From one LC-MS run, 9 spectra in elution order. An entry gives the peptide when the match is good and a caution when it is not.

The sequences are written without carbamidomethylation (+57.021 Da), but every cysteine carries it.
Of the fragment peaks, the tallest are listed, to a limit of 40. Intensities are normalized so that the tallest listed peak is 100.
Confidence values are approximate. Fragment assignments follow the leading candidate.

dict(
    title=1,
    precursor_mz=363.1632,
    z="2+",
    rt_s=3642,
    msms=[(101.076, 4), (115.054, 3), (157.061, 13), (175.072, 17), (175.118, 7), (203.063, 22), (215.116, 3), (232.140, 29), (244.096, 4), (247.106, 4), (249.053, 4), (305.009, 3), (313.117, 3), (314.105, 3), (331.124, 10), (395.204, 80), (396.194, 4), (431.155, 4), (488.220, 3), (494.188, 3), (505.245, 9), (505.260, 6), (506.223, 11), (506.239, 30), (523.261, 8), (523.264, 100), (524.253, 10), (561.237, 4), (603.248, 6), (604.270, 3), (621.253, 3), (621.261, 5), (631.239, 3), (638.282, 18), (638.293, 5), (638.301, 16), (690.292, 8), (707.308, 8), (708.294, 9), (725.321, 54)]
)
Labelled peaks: no ion series assigned
First choice: no peptide assigned

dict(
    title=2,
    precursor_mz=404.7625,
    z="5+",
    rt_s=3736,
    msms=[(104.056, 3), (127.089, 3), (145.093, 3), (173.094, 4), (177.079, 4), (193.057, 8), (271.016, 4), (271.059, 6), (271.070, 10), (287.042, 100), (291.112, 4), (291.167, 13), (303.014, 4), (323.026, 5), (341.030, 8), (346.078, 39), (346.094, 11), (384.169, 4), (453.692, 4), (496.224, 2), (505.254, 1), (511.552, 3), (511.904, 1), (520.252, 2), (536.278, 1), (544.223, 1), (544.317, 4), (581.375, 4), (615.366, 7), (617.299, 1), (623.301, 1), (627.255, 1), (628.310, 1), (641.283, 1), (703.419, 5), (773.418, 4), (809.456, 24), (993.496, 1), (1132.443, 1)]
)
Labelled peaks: no ion series assigned
First choice: none found

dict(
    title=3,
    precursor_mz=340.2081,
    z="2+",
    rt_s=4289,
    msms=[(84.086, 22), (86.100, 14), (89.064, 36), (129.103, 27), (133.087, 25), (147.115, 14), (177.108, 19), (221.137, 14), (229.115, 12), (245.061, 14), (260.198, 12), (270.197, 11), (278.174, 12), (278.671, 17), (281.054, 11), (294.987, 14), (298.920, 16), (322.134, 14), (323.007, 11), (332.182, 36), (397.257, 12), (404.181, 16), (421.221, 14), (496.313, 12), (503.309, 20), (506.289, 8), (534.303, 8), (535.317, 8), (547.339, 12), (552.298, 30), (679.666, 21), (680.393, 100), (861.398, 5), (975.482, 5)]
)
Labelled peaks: no ion series assigned
First choice: unassigned

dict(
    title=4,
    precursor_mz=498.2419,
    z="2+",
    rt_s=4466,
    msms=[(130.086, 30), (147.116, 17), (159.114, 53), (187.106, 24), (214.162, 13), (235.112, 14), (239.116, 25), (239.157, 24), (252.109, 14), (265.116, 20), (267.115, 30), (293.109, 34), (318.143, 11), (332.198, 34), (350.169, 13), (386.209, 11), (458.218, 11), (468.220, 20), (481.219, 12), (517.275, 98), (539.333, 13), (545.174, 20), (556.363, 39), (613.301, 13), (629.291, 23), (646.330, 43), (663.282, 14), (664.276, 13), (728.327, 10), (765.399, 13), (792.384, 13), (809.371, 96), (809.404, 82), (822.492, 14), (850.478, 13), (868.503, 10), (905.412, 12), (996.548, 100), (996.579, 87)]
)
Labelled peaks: 332.198 [y3+ +ANK], 517.275 [y5+ +GQ], 809.371 [y7+ +YE], 187.106 [b2+ +SV], 350.169 [b3+ +Y], 130.086 [y1-NH3+], 629.291 [y6-NH3+], 159.114 [a2+]
First choice: SVYEGQANK (confidence 0.50)

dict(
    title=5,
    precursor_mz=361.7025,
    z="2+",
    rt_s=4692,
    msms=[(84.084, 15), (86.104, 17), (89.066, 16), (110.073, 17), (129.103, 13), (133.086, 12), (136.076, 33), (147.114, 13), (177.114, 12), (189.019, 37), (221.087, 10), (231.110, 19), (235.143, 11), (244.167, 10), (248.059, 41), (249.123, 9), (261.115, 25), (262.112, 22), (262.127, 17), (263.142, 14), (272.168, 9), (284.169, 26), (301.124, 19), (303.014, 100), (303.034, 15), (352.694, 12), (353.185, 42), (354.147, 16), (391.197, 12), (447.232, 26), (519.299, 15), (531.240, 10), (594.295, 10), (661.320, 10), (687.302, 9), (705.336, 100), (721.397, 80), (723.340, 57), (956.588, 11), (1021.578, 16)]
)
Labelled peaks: no ion series assigned
First choice: unidentified

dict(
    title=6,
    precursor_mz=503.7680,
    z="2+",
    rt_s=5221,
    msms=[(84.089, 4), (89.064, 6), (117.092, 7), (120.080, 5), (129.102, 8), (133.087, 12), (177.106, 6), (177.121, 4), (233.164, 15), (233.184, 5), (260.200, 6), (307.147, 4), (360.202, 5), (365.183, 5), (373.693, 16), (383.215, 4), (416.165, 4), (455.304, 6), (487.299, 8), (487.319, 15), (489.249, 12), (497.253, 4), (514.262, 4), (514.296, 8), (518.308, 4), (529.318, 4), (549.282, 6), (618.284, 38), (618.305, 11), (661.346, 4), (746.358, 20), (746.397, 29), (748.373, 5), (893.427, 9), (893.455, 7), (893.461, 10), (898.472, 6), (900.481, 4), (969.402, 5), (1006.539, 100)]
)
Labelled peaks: 360.202 [y3+ +NAR], 489.249 [y4+ +E], 618.284 [y5+ +E], 746.397 [y6+ +K], 373.693 [y6++], 893.455 [y7+ +F], 518.308 [b4+], 365.183 [y6-NH3++], 233.164 [a2+], 1006.539 [parent+], 120.080 [imm(F)]
First choice: LFKEENAR (confidence 0.95)
Modifications: none | Formula: C44H71N13O14 | Theoretical neutral mass: 1005.5243 Da | Bonds covered: 5 of 7 | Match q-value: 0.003

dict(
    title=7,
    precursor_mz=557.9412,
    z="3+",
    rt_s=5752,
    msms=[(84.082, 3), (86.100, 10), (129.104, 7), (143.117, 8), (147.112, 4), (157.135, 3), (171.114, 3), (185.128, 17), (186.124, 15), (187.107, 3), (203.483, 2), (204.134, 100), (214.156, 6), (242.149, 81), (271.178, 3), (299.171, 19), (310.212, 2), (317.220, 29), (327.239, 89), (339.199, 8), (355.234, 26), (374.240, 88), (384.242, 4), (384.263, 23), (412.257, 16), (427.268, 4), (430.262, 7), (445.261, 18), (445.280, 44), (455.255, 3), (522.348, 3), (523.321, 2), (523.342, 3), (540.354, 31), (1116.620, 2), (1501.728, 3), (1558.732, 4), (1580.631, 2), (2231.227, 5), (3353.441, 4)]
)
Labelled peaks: no ion series assigned
First choice: no peptide assigned

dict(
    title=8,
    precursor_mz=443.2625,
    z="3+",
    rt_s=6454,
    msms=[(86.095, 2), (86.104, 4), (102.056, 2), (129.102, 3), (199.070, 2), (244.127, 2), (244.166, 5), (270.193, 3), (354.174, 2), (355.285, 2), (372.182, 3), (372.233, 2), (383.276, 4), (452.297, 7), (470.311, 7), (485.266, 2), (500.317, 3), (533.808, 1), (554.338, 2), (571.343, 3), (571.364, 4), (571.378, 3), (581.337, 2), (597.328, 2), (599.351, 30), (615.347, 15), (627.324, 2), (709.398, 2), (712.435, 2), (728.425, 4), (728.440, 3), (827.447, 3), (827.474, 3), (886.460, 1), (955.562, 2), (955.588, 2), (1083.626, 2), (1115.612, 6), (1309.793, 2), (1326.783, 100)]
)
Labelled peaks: no ion series assigned
First choice: no confident match
Seems to contain ions of: RIISEIDKQPK, 3+, precursor 442.93. Ions: 244.166 [y2+], 270.193 [b2+], 383.276 [b3+], 470.311 [b4+], 500.317 [y4+], 599.351 [b5+], 615.347 [y5+], 712.435 [b6+], 955.562 [b8+]

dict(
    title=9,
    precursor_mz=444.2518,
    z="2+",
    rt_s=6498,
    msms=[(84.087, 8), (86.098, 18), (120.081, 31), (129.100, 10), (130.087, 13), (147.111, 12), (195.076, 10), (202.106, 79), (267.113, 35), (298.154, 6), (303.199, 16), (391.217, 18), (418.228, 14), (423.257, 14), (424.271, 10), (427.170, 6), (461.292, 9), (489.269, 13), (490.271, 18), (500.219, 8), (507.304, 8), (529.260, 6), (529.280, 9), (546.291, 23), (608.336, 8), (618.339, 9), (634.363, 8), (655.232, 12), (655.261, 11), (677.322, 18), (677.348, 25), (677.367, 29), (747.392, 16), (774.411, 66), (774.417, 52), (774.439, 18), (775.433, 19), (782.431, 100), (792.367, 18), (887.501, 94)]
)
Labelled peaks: 147.111 [y1+ +K], 461.292 [y3+ +WK], 677.367 [y5+ +SE], 774.417 [y6+ +P], 130.087 [y1-NH3+], 887.501 [parent+], 86.098 [imm(L/I)]
First choice: IPSEWKK (confidence 0.70)

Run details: Experimental condition: organism: Helicobacter pylori. The peptides come from proteins digested with trypsin.